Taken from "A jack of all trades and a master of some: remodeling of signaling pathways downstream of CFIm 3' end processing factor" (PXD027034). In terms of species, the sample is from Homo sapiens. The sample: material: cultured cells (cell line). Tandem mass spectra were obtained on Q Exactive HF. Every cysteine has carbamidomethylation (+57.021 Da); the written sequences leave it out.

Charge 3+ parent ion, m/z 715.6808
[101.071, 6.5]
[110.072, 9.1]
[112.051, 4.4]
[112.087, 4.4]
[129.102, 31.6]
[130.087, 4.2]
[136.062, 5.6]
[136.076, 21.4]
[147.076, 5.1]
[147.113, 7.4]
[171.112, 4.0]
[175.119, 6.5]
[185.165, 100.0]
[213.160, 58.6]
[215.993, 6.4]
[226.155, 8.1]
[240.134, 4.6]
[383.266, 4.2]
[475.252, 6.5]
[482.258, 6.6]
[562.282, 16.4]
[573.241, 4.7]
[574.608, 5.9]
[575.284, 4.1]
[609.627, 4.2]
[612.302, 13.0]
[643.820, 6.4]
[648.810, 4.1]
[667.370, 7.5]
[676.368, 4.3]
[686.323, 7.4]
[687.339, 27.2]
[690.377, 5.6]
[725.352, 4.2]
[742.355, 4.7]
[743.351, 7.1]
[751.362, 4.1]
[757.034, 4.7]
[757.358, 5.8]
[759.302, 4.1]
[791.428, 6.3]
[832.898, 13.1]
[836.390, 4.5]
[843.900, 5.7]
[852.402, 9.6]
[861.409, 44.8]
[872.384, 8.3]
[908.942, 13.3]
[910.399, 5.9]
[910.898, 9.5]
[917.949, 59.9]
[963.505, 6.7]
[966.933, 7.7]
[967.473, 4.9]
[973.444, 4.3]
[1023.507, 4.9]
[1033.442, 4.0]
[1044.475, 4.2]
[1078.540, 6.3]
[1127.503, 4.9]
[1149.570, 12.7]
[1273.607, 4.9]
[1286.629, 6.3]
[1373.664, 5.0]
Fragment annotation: a2 (185.165) | y18-H3PO4++ (917.949) | b2 (213.160) | y17-H3PO4++ (861.409) | y1-H2O (129.102) | y14-H3PO4++ (687.339) | imm Y (136.076) | y6-H3PO4 (562.282) | y16-H3PO4++ (832.898) | y12-H3PO4 (1149.570) | y17++ isotope (910.898) | imm H (110.072) | y8-NH3 (872.384) | y18++ (966.933) | y1 (147.113) | y10-H3PO4 (963.505) | y10-H3PO4++ (482.258) | y5-H3PO4 (475.252) | imm Q (101.071) | y13-H3PO4++ (643.820) | y13-H3PO4 (1286.629) | y11-H3PO4 (1078.540) | y8-H3PO4 (791.428) | y17++ (910.399) | y7-H3PO4 (690.377) | y14-H3PO4 (1373.664) | y1-NH3 (130.087) | b4 (383.266) | y15-H3PO4++ (751.362) | internal-IG (171.112)
Possible peptides:
1) IVIGYQSHADTATKSGS(ph)TTK (prob. 0.50)
2) IVIGYQSHADTATKSGST(ph)TK (prob. 0.20)
3) IVIGYQSHADTATKSGSTT(ph)K (prob. 0.15)
4) IVIGYQSHADTATKS(ph)GSTTK (prob. 0.10)
These differ only in where the modification sits.
Source protein: Eukaryotic translation initiation factor 4E (EIF4E, P06730)